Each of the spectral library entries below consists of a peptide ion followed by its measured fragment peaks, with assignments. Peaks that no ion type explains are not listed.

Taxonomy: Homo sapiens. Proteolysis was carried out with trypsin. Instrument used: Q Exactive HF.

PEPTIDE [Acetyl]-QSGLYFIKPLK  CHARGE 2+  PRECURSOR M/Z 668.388
101.071 17 immonium Q
120.081 52 immonium F
129.102 70 y(1)-H2O
130.086 34 y(1)-NH3
136.076 57 immonium Y
143.082 18 a(1)
143.118 13 int GL-CO
147.113 54 y(1)
171.076 9 b(1)
171.113 7 int GL
183.150 9 int PL-CO
211.144 13 int PL
240.098 29 b(2)-H2O
242.186 14 y(2)-H2O
258.109 11 b(2)
258.146 6 int SGL
260.196 18 y(2)
283.143 12 int YF-CO
297.119 15 b(3)-H2O
311.138 14 int YF
315.130 34 b(3)
334.178 7 int GLY
339.240 14 y(3)-H2O
357.249 100 y(3)
400.218 18 a(4)
411.189 17 b(4)-NH3
424.222 11 int LYF
428.213 17 b(4)
467.333 7 y(4)-H2O
481.241 6 int GLYF
485.345 34 y(4)
574.252 11 b(5)-NH3
591.279 11 b(5)
598.427 21 y(5)
659.379 9 parent-H2O^2
745.496 50 y(6)
908.558 52 y(7)
1078.664 29 y(9)
Match probability: 90%